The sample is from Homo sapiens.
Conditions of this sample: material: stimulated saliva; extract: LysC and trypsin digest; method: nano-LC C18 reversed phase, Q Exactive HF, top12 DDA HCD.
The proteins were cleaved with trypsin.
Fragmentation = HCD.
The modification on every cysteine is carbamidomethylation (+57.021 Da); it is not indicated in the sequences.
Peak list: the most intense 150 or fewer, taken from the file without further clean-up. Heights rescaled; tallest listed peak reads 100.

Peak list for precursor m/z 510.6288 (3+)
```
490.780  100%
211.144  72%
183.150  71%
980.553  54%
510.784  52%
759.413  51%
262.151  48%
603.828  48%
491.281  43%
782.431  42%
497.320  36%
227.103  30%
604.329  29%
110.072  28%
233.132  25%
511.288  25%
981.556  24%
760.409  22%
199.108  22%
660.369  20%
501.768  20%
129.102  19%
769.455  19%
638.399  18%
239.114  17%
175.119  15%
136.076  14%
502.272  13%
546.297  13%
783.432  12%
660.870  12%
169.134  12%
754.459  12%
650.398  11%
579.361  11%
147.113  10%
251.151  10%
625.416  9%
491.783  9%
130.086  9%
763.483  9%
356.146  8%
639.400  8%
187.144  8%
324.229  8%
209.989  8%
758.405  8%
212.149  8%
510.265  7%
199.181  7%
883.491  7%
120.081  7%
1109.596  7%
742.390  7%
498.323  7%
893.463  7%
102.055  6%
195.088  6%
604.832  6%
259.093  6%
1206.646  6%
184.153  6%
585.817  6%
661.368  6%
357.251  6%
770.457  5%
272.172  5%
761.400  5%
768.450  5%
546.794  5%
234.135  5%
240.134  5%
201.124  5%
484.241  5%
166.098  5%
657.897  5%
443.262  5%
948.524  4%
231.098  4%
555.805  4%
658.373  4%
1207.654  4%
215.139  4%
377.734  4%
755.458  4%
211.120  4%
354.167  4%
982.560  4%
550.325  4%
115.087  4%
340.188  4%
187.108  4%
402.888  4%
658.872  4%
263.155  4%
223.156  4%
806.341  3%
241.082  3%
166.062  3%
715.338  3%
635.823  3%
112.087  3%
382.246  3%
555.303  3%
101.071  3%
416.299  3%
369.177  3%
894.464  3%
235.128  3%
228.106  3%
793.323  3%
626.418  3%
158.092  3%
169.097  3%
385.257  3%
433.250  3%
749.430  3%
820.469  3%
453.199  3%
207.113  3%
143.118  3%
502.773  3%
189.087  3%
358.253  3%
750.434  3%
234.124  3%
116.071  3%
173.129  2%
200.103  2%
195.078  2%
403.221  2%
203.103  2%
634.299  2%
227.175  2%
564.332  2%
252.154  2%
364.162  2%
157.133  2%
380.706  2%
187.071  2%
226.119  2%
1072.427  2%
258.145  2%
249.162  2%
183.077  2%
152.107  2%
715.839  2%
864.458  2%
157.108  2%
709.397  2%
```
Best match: PLLPEPEEKPKPR
Confidence in the match: confident
Precursor mass error: +2.1 ppm; Intensity explained: 51%; Backbone bonds with an ion: 9 of 12; Species: Homo sapiens; Measured neutral mass: 1528.865 Da
Explained peaks: 175.119: y1, 272.172: y2, 497.320: y4, 249.162: y4++, 625.416: y5, 754.459: y6, 377.734: y6++, 980.553: y8, 490.780: y8++, 1109.596: y9, 555.303: y9++, 1206.646: y10, 603.828: y10++, 402.888: y10+++, 660.369: y11++, 211.144: b2, 324.229: b3, 550.325: b5, 157.108: y1-H2O, 158.092: y1-NH3, 433.250: y7-H2O++, 546.297: y9-H2O++, 758.405: b7-H2O, 183.150: a2, 199.108: internal-PE-CO, 199.181: internal-LL-CO, 227.103: internal-PE, 227.175: internal-LL, 231.098: internal-EE-CO, 240.134: internal-EK-H2O, 241.082: internal-EE-H2O, 258.145: internal-EK, 259.093: internal-EE, 340.188: internal-LPE, 356.146: internal-EPE, 453.199: internal-PEPE, 484.241: internal-PEEK, 102.055: imm(E), 112.087: imm(R-NH3), 184.153: a2 13C, 212.149: b2 13C, 228.106: internal-PE 13C, 403.221: y10+++ 13C, 491.281: y8++ 13C, 491.783: y8++ 13C2, 498.323: y4 13C, 546.794: y9-H2O++ 13C, 555.805: y9++ 13C, 604.329: y10++ 13C, 604.832: y10++ 13C2, 626.418: y5 13C, 660.870: y11++ 13C, 661.368: y11++ 13C2, 755.458: y6 13C, 981.556: y8 13C, 982.560: y8 13C2, 1207.654: y10 13C